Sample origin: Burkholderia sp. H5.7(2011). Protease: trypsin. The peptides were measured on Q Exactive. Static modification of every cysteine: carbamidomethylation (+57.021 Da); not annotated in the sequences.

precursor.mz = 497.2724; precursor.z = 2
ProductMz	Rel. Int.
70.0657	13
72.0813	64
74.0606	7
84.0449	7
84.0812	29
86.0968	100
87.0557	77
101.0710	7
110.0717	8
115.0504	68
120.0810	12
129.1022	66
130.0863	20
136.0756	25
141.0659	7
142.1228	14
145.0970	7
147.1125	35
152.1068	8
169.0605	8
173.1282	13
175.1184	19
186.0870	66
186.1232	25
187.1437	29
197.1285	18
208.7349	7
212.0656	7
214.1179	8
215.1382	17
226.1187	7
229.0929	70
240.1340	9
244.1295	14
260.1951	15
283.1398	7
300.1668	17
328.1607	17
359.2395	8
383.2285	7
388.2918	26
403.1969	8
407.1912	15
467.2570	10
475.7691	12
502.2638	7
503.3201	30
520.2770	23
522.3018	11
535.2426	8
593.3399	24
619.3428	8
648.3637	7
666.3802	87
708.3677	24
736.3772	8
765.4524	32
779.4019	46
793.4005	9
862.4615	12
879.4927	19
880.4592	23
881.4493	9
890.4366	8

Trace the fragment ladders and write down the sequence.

A precursor at m/z 497.2724 with charge 2+ means a neutral mass of 992.530 Da.

y series (read from the C-terminus; start 19.018, water plus a proton):
y1 147.1125: +128.0947 = K
y2 260.1951: +113.0826 = L/I
y3 388.2918: +128.0967 = K
y4 503.3201: +115.0283 = D
y5 666.3802: +163.0601 = Y
y6 765.4524: +99.0722 = V
y7 879.4927: +114.0403 = N
Step from the final y ion to the whole peptide (MH+): 114.04 = tentatively N, or G + G

b ladder from the N-terminus, baseline proton = 1.007:
b? 115.0504: +114.0431 = tentatively N, or G + G
b? 229.0929: +114.0425 = N
b? 328.1607: +99.0678 = V

Result: (114.0431 Da)NVYDKLK, incomplete where a mass is shown. Any L could be I.

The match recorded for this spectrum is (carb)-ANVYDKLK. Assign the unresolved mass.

(carb)-A weighs 114.043, for the gap of 114.0431.
Whole peptide: calculated 992.529 Da, measured 992.530.

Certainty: fairly high, 85%
Assigned peaks: 147.11 (y1) | 260.20 (y2) | 388.29 (y3) | 503.32 (y4) | 666.38 (y5) | 765.45 (y6) | 383.23 (y6++) | 879.49 (y7) | 115.05 (b1) | 229.09 (b2) | 328.16 (b3) | 129.10 (y1-H2O) | 130.09 (y1-NH3) | 648.36 (y5-H2O) | 862.46 (y7-NH3) | 212.07 (b2-NH3) | 87.06 (a1) | 300.17 (a3) | 186.12 (NV-CO internal) | 214.12 (NV internal) | 244.13 (DK internal) | 407.19 (YDK internal) | 520.28 (YDKL internal) | 72.08 (imm. V) | 84.08 (imm. K-NH3) | 86.10 (imm. L/I) | 136.08 (imm. Y)